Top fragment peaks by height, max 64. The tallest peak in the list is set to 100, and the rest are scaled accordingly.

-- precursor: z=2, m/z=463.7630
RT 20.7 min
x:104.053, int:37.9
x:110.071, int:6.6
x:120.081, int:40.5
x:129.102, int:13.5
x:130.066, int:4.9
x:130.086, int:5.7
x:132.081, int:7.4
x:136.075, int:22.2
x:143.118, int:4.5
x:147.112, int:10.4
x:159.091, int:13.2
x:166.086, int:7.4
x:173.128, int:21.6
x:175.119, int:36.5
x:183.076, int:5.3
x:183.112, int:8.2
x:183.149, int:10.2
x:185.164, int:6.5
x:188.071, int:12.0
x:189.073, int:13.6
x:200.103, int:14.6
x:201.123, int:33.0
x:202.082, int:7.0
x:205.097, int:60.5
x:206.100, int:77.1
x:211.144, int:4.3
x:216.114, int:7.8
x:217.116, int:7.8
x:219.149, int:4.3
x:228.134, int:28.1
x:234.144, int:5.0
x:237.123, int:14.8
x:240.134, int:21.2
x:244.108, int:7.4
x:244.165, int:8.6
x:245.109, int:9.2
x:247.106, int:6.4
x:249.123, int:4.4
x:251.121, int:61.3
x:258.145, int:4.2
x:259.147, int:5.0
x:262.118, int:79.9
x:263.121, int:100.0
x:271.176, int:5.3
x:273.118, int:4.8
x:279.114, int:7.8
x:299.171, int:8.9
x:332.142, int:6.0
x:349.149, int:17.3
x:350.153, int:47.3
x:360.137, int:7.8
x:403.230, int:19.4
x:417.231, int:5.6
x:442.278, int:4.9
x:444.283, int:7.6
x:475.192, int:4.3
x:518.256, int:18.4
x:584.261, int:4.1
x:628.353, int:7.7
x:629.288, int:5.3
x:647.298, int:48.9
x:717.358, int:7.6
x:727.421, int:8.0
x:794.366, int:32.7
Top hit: AQVWVAPR
Confidence: fairly high, 90%
Formula: C43H67N13O10; Mass error: -2.1 ppm; Explained intensity: 9%; Cleavages seen: 4 of 7
Fragment matches: {"Imm-W": 159.091, "y1": 175.119, "b2-NH3": 183.076, "b2": 200.103, "a3": 271.176, "b3": 299.171, "y4": 442.278, "y5": 628.353, "y6": 727.421}

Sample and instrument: Biological source: Arabidopsis thaliana. Sample details: material: anthers; time: flower stage 12-15; genotype: QQS overexpression (35S:QQS-GFP); extract: anti-GFP immunoprecipitation. The enzyme used for digestion was trypsin. For these measurements the instrument was LTQ and fragmentation was done by HCD.